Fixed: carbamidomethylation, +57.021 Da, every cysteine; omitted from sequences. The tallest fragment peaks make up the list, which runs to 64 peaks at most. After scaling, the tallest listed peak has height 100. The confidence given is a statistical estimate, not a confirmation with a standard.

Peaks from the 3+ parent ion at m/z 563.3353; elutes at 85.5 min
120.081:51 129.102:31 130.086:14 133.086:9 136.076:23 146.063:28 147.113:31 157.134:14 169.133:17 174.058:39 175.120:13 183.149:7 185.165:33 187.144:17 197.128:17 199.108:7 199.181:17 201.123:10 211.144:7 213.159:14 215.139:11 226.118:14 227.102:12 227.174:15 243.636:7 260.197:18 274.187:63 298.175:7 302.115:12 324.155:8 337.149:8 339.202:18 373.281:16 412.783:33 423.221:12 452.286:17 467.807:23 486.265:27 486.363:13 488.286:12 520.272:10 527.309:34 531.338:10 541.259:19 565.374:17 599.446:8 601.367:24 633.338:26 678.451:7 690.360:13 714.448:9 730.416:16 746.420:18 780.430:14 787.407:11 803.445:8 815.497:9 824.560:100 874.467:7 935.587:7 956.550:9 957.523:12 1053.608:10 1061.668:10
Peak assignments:
  274.187 y2
  120.081 immonium F
  527.309 y9^2+
  185.165 a2
  486.265 y4
  633.338 y5
  746.420 y6
  213.159 b2
  175.120 y1
  423.221 internal PVPE
  1053.608 y9
  956.550 y8
  324.155 internal PEP
  243.636 y4^2+
Peptide matches:
#1 VLPVPEPPLIFPDVR (probable, 90%)
Chemical formula: C82H130N18O20
Mass error: +7.8 ppm
Bonds covered: 8 of 14
Measured neutral mass: 1686.984 Da
Likely co-fragmented peptide: AIGPHDVLATLLNNLK, 3+, precursor 563.66. Ions: y1 147.113, y2 260.197, b4 339.202, y5 601.367, b7 690.360, y6 714.448, b8 803.445, y7 815.497

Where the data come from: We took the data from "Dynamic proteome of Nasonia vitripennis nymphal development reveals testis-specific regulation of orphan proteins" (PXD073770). The sample was prepared from Nasonia vitripennis. Tissues crushed in liquid nitrogen, lysed in PBS with 0.1% SDS and protease inhibitors; 15 µg short-run SDS-PAGE, single band in-gel reduced, alkylated, trypsin-digested; label-free nanoLC-MS/MS on Q Exactive HF. Peptides were produced with trypsin as the protease. Recorded on Q Exactive HF.